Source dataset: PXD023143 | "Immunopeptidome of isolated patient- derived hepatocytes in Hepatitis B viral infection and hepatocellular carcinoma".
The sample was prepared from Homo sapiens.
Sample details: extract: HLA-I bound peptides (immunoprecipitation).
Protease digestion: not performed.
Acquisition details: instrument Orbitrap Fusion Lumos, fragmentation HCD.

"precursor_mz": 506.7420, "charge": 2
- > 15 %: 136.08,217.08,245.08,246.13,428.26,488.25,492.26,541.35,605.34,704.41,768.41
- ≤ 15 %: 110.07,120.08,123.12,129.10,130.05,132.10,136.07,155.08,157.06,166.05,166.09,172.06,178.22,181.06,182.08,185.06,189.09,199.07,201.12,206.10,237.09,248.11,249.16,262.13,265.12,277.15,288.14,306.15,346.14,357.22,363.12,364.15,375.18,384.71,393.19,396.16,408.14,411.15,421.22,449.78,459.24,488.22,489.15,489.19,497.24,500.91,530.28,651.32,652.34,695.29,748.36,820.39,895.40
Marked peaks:
265.12 → y2
421.22 → y3
492.26 → y4
605.34 → y5
768.41 → y6
384.71 → y6^2
245.08 → b2
408.14 → b3
748.36 → b6
895.40 → b7
201.12 → y2-64
357.22 → y3-64
428.26 → y4-64
541.35 → y5-64
704.41 → y6-64
217.08 → a2
249.16 → int YI-28
277.15 → int YI
375.18 → int ARM(ox)
136.08 → imm Y
Sequence: DEYIARM(ox)V (very strong, 99%)
Mods: oxidation on M7 | Calculated mass: 1011.4695 Da | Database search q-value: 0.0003 | Order not fixed by the main ion series: D1-E2